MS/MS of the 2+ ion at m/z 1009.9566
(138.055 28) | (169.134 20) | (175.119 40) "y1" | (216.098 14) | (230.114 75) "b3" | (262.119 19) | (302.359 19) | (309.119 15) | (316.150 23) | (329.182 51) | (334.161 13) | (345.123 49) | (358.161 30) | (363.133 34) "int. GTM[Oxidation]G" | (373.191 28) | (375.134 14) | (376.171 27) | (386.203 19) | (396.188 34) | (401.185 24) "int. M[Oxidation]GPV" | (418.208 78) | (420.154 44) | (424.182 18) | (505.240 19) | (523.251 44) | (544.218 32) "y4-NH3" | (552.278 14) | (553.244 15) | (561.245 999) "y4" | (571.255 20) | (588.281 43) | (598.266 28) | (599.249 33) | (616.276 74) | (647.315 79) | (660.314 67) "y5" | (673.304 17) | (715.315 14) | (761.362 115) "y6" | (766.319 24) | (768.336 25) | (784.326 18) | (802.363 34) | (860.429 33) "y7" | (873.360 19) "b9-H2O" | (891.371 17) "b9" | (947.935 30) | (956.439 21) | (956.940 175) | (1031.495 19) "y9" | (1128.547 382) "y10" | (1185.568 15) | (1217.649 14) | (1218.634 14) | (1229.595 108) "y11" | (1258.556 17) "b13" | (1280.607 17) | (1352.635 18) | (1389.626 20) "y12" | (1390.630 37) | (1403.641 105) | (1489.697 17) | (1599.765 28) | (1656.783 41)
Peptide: AGTM[Oxidation]GPVC[Carbamidomethyl]TPGNVTVPC[Carbamidomethyl]ER
ID confidence: confident
Mods: oxidation on M4, carbamidomethylation on C8 and carbamidomethylation on C17
Formula: C81H135N25O29S3
Calculated monoisotopic mass: 2017.9020 Da
Precursor error: -1.6 ppm
Share of listed intensity explained: 56%
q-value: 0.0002
Neutral mass: 2017.899 Da
Cleavage: one end was not made by the enzyme

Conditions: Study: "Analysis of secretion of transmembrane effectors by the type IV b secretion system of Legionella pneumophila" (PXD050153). Organism of origin: Legionella pneumophila. Digestion protease: trypsin. How were the spectra acquired? On Q Exactive, using HCD.